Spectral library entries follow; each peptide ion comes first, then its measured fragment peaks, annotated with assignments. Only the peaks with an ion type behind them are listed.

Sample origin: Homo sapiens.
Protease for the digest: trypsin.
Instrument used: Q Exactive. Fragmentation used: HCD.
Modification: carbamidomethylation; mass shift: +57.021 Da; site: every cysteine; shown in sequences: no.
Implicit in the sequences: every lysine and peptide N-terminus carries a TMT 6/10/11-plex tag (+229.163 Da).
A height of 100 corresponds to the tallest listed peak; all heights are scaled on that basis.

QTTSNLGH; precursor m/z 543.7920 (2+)
110.0716 96% <Imm-H>
156.0767 100% <y1>
195.0875 14% <y2-H2O>
213.0979 46% <y2>
230.1696 32% <whole tag>
326.1821 6% <y3>
330.2334 7% <a1>
358.2288 19% <b1>
459.2757 9% <b2>
560.3231 10% <b3>
619.3632 2% <a4>
629.3445 6% <b4-H2O>
647.3546 19% <b4>
733.4019 10% <a5>
743.3901 3% <b5-H2O>
761.3983 43% <b5>
846.4865 7% <a6>
874.4810 10% <b6>
931.5049 11% <b7>
P(correct): 0.99